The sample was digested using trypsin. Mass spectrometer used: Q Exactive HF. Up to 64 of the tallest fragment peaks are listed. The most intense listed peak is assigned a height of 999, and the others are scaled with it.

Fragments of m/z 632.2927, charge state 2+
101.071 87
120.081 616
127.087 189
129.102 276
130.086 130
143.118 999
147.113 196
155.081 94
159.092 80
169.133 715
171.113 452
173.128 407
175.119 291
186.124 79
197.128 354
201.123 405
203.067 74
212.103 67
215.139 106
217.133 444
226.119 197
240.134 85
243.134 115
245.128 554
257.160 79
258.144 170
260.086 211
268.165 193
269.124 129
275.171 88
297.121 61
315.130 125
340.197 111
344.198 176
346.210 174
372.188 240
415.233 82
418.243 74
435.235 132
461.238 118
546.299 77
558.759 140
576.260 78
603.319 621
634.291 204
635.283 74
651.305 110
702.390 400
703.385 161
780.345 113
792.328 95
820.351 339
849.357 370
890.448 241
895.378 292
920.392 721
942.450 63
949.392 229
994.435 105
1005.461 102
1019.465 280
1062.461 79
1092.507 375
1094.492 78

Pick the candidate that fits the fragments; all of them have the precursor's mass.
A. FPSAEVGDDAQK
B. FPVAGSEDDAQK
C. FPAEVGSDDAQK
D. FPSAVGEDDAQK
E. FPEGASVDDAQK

Final answer: B, FPVAGSEDDAQK. Matched b and y fragment ions: 8 for A, 13 for B, 8 for C, 8 for D and 8 for E.

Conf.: fairly high, 90%
Annotation: Q immonium = 101.071; F immonium = 120.081; y1-H2O = 129.102; y1-NH3 = 130.086; y1 = 147.113; a2 = 217.133; b2 = 245.128; y2-H2O = 257.160; y2-NH3 = 258.144; int PVA = 268.165; y2 = 275.171; int DAQ = 315.130; b3 = 344.198; y3 = 346.210; b4 = 415.233; y4 = 461.238; y11^2 = 558.759; y5 = 576.260; y7 = 792.328; y8 = 849.357; y9 = 920.392; y10 = 1019.465
Likely interfering peptide: AVSDGMVGQTAAR [z=2] - b2 = 171.113; y1 = 175.119; y4 = 418.243; y5 = 546.299; y6 = 603.319; y7 = 702.390; y9 = 890.448; y11 = 1092.507